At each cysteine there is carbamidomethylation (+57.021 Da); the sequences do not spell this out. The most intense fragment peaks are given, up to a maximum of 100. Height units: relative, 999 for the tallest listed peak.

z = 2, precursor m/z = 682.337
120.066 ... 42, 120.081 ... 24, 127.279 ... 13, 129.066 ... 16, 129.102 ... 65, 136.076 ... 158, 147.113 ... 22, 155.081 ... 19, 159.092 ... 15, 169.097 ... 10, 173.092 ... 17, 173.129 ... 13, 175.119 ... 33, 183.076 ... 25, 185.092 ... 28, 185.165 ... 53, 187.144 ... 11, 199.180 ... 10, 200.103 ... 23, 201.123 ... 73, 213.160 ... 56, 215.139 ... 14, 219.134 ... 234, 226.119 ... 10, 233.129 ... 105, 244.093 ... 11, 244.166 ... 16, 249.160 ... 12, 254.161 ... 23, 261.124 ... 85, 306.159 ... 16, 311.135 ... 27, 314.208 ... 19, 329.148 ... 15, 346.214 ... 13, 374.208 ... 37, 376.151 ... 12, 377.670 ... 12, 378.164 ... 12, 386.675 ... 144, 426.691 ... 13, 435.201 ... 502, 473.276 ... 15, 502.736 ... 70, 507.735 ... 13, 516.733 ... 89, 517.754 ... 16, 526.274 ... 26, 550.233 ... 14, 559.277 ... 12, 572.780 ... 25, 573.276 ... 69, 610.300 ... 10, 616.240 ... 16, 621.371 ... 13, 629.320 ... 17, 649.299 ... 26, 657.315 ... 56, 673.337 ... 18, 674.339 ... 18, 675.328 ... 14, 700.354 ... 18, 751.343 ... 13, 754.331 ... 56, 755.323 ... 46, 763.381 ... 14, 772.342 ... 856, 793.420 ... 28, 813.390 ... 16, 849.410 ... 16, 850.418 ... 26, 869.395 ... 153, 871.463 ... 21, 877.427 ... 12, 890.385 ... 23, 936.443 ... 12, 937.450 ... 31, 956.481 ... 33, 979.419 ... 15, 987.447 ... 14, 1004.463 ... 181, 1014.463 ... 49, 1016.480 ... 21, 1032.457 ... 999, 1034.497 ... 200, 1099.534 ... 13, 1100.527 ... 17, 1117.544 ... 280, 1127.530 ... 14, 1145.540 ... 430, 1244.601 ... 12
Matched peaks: y1 +T 120.066 | y2 +V 219.134 | b2 +RP 254.161 | b5 +ASN 526.274 | b6 +M 657.315 | b7 +D 772.342 | b7 2+ 386.675 | b8 +P 869.395 | b8 2+ 435.201 | b9 +Y 1032.457 | b9 2+ 516.733 | b10 +I 1145.540 | b10 2+ 573.276 | b11 +V 1244.601 | y2-H2O 201.123 | y3-H2O 314.208 | b7-H2O 754.331 | b7-H2O 2+ 377.670 | b7-NH3 2+ 378.164 | b8-NH3 2+ 426.691 | b10-H2O 1127.530 | a6 629.320 | a9 1004.463 | a10 1117.544 | p-H2O 2+ 673.337 | internal PA 169.097 | internal IV-CO 185.165 | internal IV 213.160 | internal PY-CO 233.129 | internal PY 261.124 | internal PYI 374.208 | internal DPY 376.151 | internal PYIV 473.276 | internal PASNMD 616.240 | imm(Y) 136.076
Candidates, best first:
* RPASNMDPYIVT - 99%
Modifications: none; Chemical formula: C59H94N16O19S; Calculated monoisotopic mass: 1362.6602 Da; Share of listed intensity explained: 79%; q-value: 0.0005; Specificity: one end was not made by the enzyme; Order not shown by the fragments: R1-P2, A3-N5

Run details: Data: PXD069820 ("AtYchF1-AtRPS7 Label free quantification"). The sample derives from Arabidopsis thaliana. Sample conditions: material: whole seedlings; time: 11 days old. The proteins had been digested by trypsin. MS2 spectra: HCD, acquired on Orbitrap Fusion Lumos.